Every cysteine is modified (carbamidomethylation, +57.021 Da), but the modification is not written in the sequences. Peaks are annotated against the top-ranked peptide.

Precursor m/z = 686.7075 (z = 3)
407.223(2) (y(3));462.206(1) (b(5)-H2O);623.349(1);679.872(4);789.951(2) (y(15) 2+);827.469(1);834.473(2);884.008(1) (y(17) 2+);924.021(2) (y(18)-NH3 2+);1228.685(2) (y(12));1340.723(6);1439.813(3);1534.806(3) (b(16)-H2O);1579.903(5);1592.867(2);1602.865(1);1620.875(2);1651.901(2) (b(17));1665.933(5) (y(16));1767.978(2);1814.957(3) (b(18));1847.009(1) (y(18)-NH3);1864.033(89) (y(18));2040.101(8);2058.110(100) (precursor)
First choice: GHPTSPPRPPGGSIITVYPK
Confidence in the match: fairly confident, 90%
Chemical formula: C94H148N26O26; Monoisotopic mass: 2057.1058 Da; Precursor error: -2.5 ppm; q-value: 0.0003; Protein's organism: Mus musculus; Residues the ladder does not order: G1-H2, P6-R8, P9-V17, P19-K20

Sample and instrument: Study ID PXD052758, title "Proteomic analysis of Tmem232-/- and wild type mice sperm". Organism(s): Mus musculus. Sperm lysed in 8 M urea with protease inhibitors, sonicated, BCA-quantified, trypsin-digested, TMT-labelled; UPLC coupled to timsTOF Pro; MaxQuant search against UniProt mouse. Conditions of this sample: material: sperm from caudal epididymis; time: 8 weeks old; multiplexed genotypes: Tmem232 knockout and wild type. Protease for the digest: trypsin. Acquired on timsTOF Pro. Where isotope peaks gave a fragment's charge, it was converted to its singly charged m/z.